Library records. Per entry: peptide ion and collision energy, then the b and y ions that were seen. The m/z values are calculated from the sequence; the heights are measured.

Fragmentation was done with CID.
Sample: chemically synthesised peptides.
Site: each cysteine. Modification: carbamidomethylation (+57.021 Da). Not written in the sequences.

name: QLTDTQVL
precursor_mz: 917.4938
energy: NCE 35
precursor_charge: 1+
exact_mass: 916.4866
mzs: [786.399,687.331,575.304,559.272,458.225,343.198]
intensities: [100.0,14.0,3.0,5.0,5.0,2.0]
ion: ["b(7)","b(6)","y(5)","b(5)","b(4)","b(3)"]

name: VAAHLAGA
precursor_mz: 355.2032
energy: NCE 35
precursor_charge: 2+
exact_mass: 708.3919
mzs: [620.352,610.331,563.330,539.294,492.293,468.257,379.209,331.198,310.679,305.669,282.169,218.114,171.113,147.076]
intensities: [20.0,42.0,68.0,100.0,12.0,4.0,4.0,11.0,19.0,3.0,5.0,7.0,37.0,37.0]
ion: ["b(7)","y(7)","b(6)","y(6)","b(5)","y(5)","b(4)","y(4)","b(7)++","y(7)++","b(6)++","y(3)","b(2)","y(2)"]

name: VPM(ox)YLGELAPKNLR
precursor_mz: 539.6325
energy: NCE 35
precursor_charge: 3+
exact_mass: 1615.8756
mzs: [806.375,759.411,710.884,637.367,627.394,555.835,530.341,507.227,499.293,406.261,314.200]
intensities: [2.0,7.0,14.0,6.0,5.0,3.0,2.0,100.0,4.0,6.0,5.0]
ion: ["b(7)","y(13)++","y(12)++","y(11)++","y(5)","y(10)++","y(4)","b(4)","y(9)++","y(7)++","y(5)++"]

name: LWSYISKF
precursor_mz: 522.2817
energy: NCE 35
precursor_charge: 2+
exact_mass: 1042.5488
mzs: [930.472,878.477,750.382,744.393,663.350,657.361,550.266,494.297,465.740,439.742,387.203,381.213,329.184,300.171,294.181,166.086]
intensities: [3.7,34.6,6.2,100.0,9.9,8.6,1.2,13.6,4.9,38.3,4.9,9.9,8.6,42.0,4.9,22.2]
ion: ["y(7)","b(7)","b(6)","y(6)","b(5)","y(5)","b(4)","y(4)","y(7)++","b(7)++","b(3)","y(3)","y(5)++","b(2)","y(2)","y(1)"]

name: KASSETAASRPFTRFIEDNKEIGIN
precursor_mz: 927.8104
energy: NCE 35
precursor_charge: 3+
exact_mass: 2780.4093
mzs: [1327.164,1291.653,1268.643,1240.132,1204.614,1183.590,1140.093,1119.069,1089.569,1055.022,1054.050,998.000,989.501,940.487,902.458,896.965,875.965,787.431,746.368]
intensities: [11.1,11.1,11.1,11.1,5.6,33.3,5.6,25.0,2.8,11.1,2.8,100.0,13.9,16.7,5.6,5.6,5.6,13.9,8.3]
ion: ["y(24)++","y(11)","b(23)++","b(22)++","y(21)++","b(21)++","y(20)++","b(20)++","y(19)++","b(19)++","y(18)++","b(18)++","b(10)","b(17)++","y(8)","y(15)++","b(16)++","y(7)","b(8)"]

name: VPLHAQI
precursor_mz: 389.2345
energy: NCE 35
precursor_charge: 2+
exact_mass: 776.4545
mzs: [678.393,646.367,581.341,518.309,468.257,447.271,339.700,331.198,323.687,310.213,291.174,260.160,224.139,197.128,132.102]
intensities: [42.0,41.0,21.0,11.0,2.0,10.0,100.0,13.0,49.0,23.0,2.0,5.0,1.0,8.0,15.0]
ion: ["y(6)","b(6)","y(5)","b(5)","y(4)","b(4)","y(6)++","y(3)","b(6)++","b(3)","y(5)++","y(2)","b(4)++","b(2)","y(1)"]

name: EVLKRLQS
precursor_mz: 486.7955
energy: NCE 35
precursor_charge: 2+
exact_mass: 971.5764
mzs: [744.473,739.482,631.389,626.398,503.294,434.274,422.274,372.740,370.245,347.193,342.202,316.198,234.108,229.118]
intensities: [64.0,8.0,61.0,8.0,57.0,59.0,50.0,100.0,5.0,7.0,5.0,11.0,5.0,24.0]
ion: ["y(6)","b(6)","y(5)","b(5)","y(4)","b(7)++","y(7)++","y(6)++","b(6)++","y(3)","b(3)","y(5)++","y(2)","b(2)"]

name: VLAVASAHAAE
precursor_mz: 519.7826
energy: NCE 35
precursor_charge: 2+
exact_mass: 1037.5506
mzs: [939.489,891.505,826.405,820.468,755.368,749.430,656.300,612.372,585.263,541.334,498.231,470.248,454.302,446.256,427.194,413.706,410.737,383.265,378.188,375.219,328.654,290.135,284.197,219.098,213.160,148.060]
intensities: [2.7,64.4,83.5,9.6,32.9,6.8,100.0,15.1,56.2,8.2,43.8,26.0,38.4,31.5,11.0,9.6,13.7,26.0,1.4,2.7,2.7,2.7,32.9,4.1,35.6,8.2]
ion: ["y(10)","b(10)","y(9)","b(9)","y(8)","b(8)","y(7)","b(7)","y(6)","b(6)","y(5)","y(10)++","b(5)","b(10)++","y(4)","y(9)++","b(9)++","b(4)","y(8)++","b(8)++","y(7)++","y(3)","b(3)","y(2)","b(2)","y(1)"]

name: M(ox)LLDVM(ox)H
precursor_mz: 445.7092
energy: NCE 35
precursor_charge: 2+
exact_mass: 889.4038
mzs: [743.376,735.342,630.292,588.306,517.208,489.238,402.181,374.211,315.649,303.112,261.127,156.077]
intensities: [3.0,2.0,48.0,2.0,28.0,4.0,8.0,19.0,1.0,5.0,100.0,3.0]
ion: ["y(6)","b(6)","y(5)","b(5)","y(4)","b(4)","y(3)","b(3)","y(5)++","y(2)","b(2)","y(1)"]

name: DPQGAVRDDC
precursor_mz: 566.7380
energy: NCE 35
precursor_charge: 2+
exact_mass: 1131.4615
mzs: [954.428,920.389,839.401,792.331,735.309,724.374,664.272,509.225,477.717,469.204,460.698,420.204,409.102,398.167,362.690,341.146,294.075,213.087,179.048]
intensities: [21.0,11.0,9.0,100.0,21.0,13.0,42.0,43.0,14.0,33.0,31.0,2.0,6.0,11.0,4.0,8.0,4.0,5.0,6.0]
ion: ["b(9)","y(8)","b(8)","y(7)","y(6)","b(7)","y(5)","y(9)++","b(9)++","b(5)","y(8)++","b(8)++","y(3)","b(4)","b(7)++","b(3)","y(2)","b(2)","y(1)"]

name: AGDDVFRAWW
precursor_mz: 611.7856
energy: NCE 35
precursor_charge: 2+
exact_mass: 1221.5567
mzs: [1018.474,979.478,864.452,832.395,765.383,761.358,618.315,605.257,576.267,547.756,509.741,490.243,462.214,458.188,432.729,391.176,359.120,244.093,205.097]
intensities: [100.0,11.0,11.0,30.0,52.0,17.0,11.0,3.0,9.0,5.0,31.0,2.0,6.0,20.0,2.0,17.0,9.0,5.0,18.0]
ion: ["b(9)","y(7)","y(6)","b(8)","y(5)","b(7)","y(4)","b(6)","y(9)++","y(8)++","b(9)++","y(7)++","y(3)","b(5)","y(6)++","y(2)","b(4)","b(3)","y(1)"]

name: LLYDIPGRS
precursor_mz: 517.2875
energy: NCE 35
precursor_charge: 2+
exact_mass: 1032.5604
mzs: [920.484,807.400,715.403,644.336,618.350,529.309,505.266,464.766,460.745,416.225,404.203,390.239,319.172,265.158,227.175]
intensities: [2.0,100.0,8.0,24.0,50.0,14.0,22.0,18.0,5.0,88.0,16.0,9.0,4.0,1.0,27.0]
ion: ["y(8)","y(7)","b(6)","y(6)","b(5)","y(5)","b(4)","b(8)++","y(8)++","y(4)","y(7)++","b(3)","y(3)","y(5)++","b(2)"]